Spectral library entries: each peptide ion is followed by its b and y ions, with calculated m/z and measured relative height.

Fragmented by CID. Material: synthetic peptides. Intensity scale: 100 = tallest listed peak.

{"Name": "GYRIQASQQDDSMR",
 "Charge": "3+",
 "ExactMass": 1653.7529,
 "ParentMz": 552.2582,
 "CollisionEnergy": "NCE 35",
 "peaks": [[175.119,5,"y1"],[306.159,4,"y2"],[309.672,4,"b5²⁺"],[345.190,11,"b6²⁺"],[376.156,17,"y6²⁺"],[377.193,12,"b3"],[388.706,21,"b7²⁺"],[393.191,12,"y3"],[440.185,19,"y7²⁺"],[452.735,57,"b8²⁺"],[483.701,29,"y8²⁺"],[490.277,12,"b4"],[508.218,67,"y4"],[516.765,83,"b9²⁺"],[519.219,19,"y9²⁺"],[574.278,19,"b10²⁺"],[583.249,5,"y10²⁺"],[618.336,36,"b5"],[623.245,86,"y5"],[631.792,9,"b11²⁺"],[639.791,9,"y11²⁺"],[675.308,4,"b12²⁺"],[689.373,35,"b6"],[717.841,7,"y12²⁺"],[740.828,4,"b13²⁺"],[751.304,100,"y6"],[776.405,26,"b7"],[799.373,1,"y13²⁺"],[879.362,19,"y7"],[904.464,16,"b8"],[966.395,6,"y8"],[1037.432,4,"y9"]]}

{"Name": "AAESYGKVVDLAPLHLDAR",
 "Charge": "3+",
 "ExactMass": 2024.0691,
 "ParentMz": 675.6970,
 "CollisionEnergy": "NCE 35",
 "peaks": [[246.156,32,"y2"],[306.167,6,"y5²⁺"],[359.156,1,"b4"],[361.183,1,"y3"],[362.709,2,"y6²⁺"],[411.235,30,"y7²⁺"],[446.754,5,"y8²⁺"],[474.267,5,"y4"],[503.296,13,"y9²⁺"],[510.753,5,"b10²⁺"],[560.809,3,"y10²⁺"],[567.295,5,"b11²⁺"],[579.241,2,"b6"],[602.814,2,"b12²⁺"],[610.343,1,"y11²⁺"],[611.326,15,"y5"],[659.878,2,"y12²⁺"],[707.336,1,"b7"],[724.410,5,"y6"],[752.436,9,"y14²⁺"],[776.412,5,"b15²⁺"],[806.404,5,"b8"],[821.463,52,"y7"],[832.954,3,"b16²⁺"],[833.967,6,"y15²⁺"],[877.483,8,"y16²⁺"],[890.467,100,"b17²⁺"],[892.500,6,"y8"],[905.473,3,"b9"],[942.005,6,"y17²⁺"],[1005.584,2,"y9"],[1020.500,23,"b10"],[1120.611,1,"y10"],[1133.584,5,"b11"],[1204.621,15,"b12"],[1414.758,1,"b14"]]}

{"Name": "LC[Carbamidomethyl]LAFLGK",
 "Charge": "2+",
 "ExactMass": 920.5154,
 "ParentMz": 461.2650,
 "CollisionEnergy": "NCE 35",
 "peaks": [[204.134,4,"y2"],[274.122,38,"b2"],[317.218,3,"y3"],[387.206,9,"b3"],[404.723,9,"y7²⁺"],[535.324,26,"y5"],[605.312,2,"b5"],[648.408,100,"y6"],[718.396,3,"b6"],[808.439,11,"y7"]]}

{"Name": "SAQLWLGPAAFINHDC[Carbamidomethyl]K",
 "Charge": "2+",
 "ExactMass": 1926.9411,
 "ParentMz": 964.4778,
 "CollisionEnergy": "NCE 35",
 "peaks": [[287.135,3,"b3"],[307.143,6,"y2"],[400.219,6,"b4"],[422.170,5,"y3"],[502.735,5,"y8²⁺"],[538.253,1,"y9²⁺"],[559.229,7,"y4"],[586.298,12,"b5"],[615.290,7,"y11²⁺"],[671.832,5,"y12²⁺"],[673.272,11,"y5"],[699.382,17,"b6"],[753.896,1,"b14²⁺"],[756.404,11,"b7"],[764.872,7,"y13²⁺"],[786.356,9,"y6"],[811.410,4,"b15²⁺"],[821.414,5,"y14²⁺"],[853.457,1,"b8"],[885.443,7,"y15²⁺"],[891.425,5,"b16²⁺"],[924.494,4,"b9"],[933.425,26,"y7"],[995.531,4,"b10"],[1004.462,8,"y8"],[1075.499,3,"y9"],[1142.599,3,"b11"],[1172.552,47,"y10"],[1229.573,100,"y11"],[1255.683,6,"b12"],[1342.657,35,"y12"],[1369.726,3,"b13"],[1506.785,4,"b14"],[1528.737,11,"y13"],[1621.812,11,"b15"],[1641.821,2,"y14"],[1781.843,3,"b16"]]}

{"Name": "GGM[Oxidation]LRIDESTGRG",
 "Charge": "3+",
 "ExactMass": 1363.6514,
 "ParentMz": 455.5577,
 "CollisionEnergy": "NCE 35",
 "peaks": [[195.608,3,"y4²⁺"],[239.124,6,"y5²⁺"],[262.086,15,"b3"],[266.139,9,"b5²⁺"],[289.162,30,"y3"],[303.646,6,"y6²⁺"],[322.681,15,"b6²⁺"],[361.159,6,"y7²⁺"],[375.170,9,"b4"],[380.195,42,"b7²⁺"],[390.210,48,"y4"],[417.701,48,"y8²⁺"],[444.716,55,"b8²⁺"],[477.242,48,"y5"],[488.232,27,"b9²⁺"],[495.752,36,"y9²⁺"],[531.271,18,"b5"],[538.756,18,"b10²⁺"],[552.294,100,"y10²⁺"],[606.284,21,"y6"],[625.812,27,"y11²⁺"],[644.355,12,"b6"],[645.317,6,"b12²⁺"],[721.311,9,"y7"],[759.382,6,"b7"],[834.395,3,"y8"],[888.424,6,"b8"]]}

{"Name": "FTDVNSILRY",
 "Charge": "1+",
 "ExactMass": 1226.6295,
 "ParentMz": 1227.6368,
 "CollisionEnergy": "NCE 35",
 "peaks": [[577.262,1,"b5"],[651.382,3,"y5"],[765.425,3,"y6"],[777.378,2,"b7"],[864.494,100,"y7"],[979.521,6,"y8"],[1046.563,26,"b9"]]}

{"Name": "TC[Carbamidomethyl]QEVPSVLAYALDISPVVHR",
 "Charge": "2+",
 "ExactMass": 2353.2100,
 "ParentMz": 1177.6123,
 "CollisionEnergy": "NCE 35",
 "peaks": [[390.144,2,"b3"],[411.246,3,"y3"],[510.315,1,"y4"],[519.187,9,"b4"],[607.367,14,"y5"],[618.255,10,"b5"],[635.351,1,"y11²⁺"],[694.399,30,"y6"],[715.308,2,"b6"],[727.412,2,"y13²⁺"],[776.946,2,"y14²⁺"],[802.340,2,"b7"],[807.484,28,"y7"],[820.462,2,"y15²⁺"],[868.988,13,"y16²⁺"],[901.408,9,"b8"],[918.523,6,"y17²⁺"],[922.510,22,"y8"],[983.044,3,"y18²⁺"],[1014.492,6,"b9"],[1035.595,19,"y9"],[1085.530,9,"b10"],[1090.556,3,"b20²⁺"],[1106.632,31,"y10"],[1127.089,8,"y20²⁺"],[1248.593,7,"b11"],[1269.695,25,"y11"],[1319.630,4,"b12"],[1340.732,27,"y12"],[1432.714,5,"b13"],[1453.816,30,"y13"],[1547.741,8,"b14"],[1552.885,3,"y14"],[1639.917,4,"y15"],[1660.825,9,"b15"],[1736.969,100,"y16"],[1747.857,3,"b16"],[1836.038,5,"y17"]]}

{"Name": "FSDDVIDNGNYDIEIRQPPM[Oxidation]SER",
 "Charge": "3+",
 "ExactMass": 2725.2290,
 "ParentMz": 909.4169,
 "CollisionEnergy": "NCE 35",
 "peaks": [[318.145,1,"y5²⁺"],[465.162,5,"b4"],[508.751,2,"y8²⁺"],[564.230,10,"b5"],[565.293,7,"y9²⁺"],[629.814,6,"y10²⁺"],[677.314,6,"b6"],[686.356,5,"y11²⁺"],[732.334,3,"y6"],[743.870,6,"y12²⁺"],[792.341,5,"b7"],[825.401,6,"y13²⁺"],[860.393,2,"y7"],[882.423,6,"y14²⁺"],[967.955,32,"y16²⁺"],[1016.494,5,"y8"],[1025.468,85,"y17²⁺"],[1082.010,100,"y18²⁺"],[1131.545,11,"y19²⁺"],[1189.058,8,"y20²⁺"],[1246.572,10,"y21²⁺"],[1290.088,3,"y22²⁺"]]}